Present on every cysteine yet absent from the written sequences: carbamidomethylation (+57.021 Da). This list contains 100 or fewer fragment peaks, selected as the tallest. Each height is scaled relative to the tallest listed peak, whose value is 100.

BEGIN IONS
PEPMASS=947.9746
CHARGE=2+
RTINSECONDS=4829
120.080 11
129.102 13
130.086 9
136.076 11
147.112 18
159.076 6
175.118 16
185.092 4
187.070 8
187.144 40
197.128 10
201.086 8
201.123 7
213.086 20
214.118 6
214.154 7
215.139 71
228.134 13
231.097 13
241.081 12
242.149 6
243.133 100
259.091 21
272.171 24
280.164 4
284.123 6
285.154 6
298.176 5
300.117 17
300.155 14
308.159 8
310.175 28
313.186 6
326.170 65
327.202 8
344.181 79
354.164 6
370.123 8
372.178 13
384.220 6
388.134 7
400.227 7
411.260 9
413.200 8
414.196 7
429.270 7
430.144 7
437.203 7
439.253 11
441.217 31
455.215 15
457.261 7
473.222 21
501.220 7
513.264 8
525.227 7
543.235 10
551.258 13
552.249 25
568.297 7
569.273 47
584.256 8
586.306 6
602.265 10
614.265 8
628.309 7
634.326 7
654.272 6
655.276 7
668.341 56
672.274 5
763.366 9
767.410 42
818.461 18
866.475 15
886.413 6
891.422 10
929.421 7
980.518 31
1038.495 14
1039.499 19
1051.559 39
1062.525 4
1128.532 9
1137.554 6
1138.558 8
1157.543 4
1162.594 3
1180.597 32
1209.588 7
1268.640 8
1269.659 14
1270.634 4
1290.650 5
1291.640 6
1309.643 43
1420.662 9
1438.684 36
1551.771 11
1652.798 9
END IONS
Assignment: IETLEEEANVVVQMYK (0.99)
Calculated mass: 1893.9394 Da; Precursor error: -2.5 ppm; Intensity explained: 69%; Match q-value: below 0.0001; Neutral mass: 1893.935 Da; Residues the ladder does not order: I1-E2
Labelled peaks: 129.102 y1-H2O, 130.086 y1-NH3, 136.076 imm Y, 147.112 y1, 201.086 int. EA, 213.086 int. ET-H2O, 214.118 int. NV, 215.139 a2, 228.134 int. VQ, 231.097 int. ET, 241.081 int. EE-H2O, 243.133 b2, 259.091 int. EE, 285.154 int. ANV, 310.175 y2, 313.186 int. NVV, 326.170 b3-H2O, 327.202 int. VVQ, 344.181 b3, 354.164 int. LEE-H2O, 370.123 int. EEE-H2O, 372.178 int. LEE, 384.220 int. ANVV, 388.134 int. EEE, 414.196 int. EANV, 429.270 a4, 439.253 b4-H2O, 441.217 y3, 457.261 b4, 473.222 int. ETLE, 501.220 int. LEEE, 552.249 y4-NH3, 568.297 b5-H2O, 569.273 y4, 586.306 b5, 668.341 y5, 767.410 y6, 866.475 y7, 980.518 y8, 1051.559 y9, 1128.532 b10, 1162.594 y10-H2O, 1180.597 y10, 1209.588 b11-H2O, 1291.640 y11-H2O, 1309.643 y11, 1420.662 y12-H2O, 1438.684 y12, 1551.771 y13

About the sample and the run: Sampled organism(s): Mus musculus. Sample details: material: male germ cells; time: round spermatids; fraction: fraction 1. The protease used was trypsin. Peptides were fragmented with HCD and the spectra were recorded on Q Exactive HF.